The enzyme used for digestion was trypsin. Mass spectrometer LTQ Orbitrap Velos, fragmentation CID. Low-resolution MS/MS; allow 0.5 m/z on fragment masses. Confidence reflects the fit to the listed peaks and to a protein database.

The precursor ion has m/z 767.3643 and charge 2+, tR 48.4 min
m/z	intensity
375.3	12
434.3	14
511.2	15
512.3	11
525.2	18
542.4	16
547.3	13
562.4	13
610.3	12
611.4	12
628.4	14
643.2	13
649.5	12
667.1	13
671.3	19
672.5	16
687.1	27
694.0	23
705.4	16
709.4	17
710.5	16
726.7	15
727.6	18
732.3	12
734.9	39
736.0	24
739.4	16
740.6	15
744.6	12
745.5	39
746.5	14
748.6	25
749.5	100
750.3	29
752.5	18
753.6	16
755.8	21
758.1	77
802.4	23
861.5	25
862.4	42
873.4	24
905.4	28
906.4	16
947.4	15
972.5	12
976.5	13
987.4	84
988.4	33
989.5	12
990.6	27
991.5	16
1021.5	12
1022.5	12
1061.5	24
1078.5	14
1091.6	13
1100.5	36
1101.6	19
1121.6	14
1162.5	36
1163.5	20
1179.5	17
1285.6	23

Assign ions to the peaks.
802.4 y6; 873.4 y7 +A; 987.4 y8 +N; 1100.5 y9 +I; 1285.6 y11 +GQ; 694.0 y12++ +T; 434.3 b4; 547.3 b5 +I; 732.3 b7 +NA; 643.2 b6-H2O or y11++; 758.1 p-H2O++; 988.4 y8 isotope; 1101.6 y9 isotope

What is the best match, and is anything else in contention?
FTGQINADYDVYK
Certainty: secure, 99%

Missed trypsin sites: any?
None.

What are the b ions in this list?
b4, b5 and b7.